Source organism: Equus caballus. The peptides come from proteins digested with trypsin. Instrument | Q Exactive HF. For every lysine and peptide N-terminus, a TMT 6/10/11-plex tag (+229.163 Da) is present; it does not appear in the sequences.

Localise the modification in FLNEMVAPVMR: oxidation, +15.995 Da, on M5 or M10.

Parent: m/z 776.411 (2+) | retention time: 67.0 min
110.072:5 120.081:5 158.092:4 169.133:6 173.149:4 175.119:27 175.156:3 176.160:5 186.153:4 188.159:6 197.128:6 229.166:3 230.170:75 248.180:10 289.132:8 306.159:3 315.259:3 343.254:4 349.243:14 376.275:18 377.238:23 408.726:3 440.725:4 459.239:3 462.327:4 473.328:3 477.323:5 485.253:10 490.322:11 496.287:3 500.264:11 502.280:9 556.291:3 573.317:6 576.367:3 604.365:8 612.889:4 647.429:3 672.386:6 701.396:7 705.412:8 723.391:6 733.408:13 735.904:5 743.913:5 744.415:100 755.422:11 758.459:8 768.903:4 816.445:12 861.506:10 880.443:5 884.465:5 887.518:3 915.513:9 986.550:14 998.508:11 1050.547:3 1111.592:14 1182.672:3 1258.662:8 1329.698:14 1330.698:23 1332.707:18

When tested against y4 at 502.280, y5 at 573.317 and y6 at 672.386, the placement at M5 holds and the placement at M10 does not. Site assignment: M5 (FLNEM[+15.9949]VAPVMR).

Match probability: 99%
Labelled peaks:
120.08,immonium F
158.09,y1-NH3
175.12,y1
230.17,tag ion
289.13,y2-NH3
306.16,y2
349.24,a1
377.24,b1
462.33,a2
485.25,y4-NH3
490.32,b2
502.28,y4
556.29,y5-NH3
573.32,y5
576.37,a3
604.37,b3
672.39,y6
705.41,a4
733.41,b4
744.42,precursor-CH4SO 2+
755.42,y7-CH4SO
816.45,b5-CH4SO
880.44,b5
884.47,y8-CH4SO
915.51,b6-CH4SO
986.55,b7-CH4SO
998.51,y9-CH4SO
1050.55,b7
1111.59,y10-CH4SO
1182.67,b9-CH4SO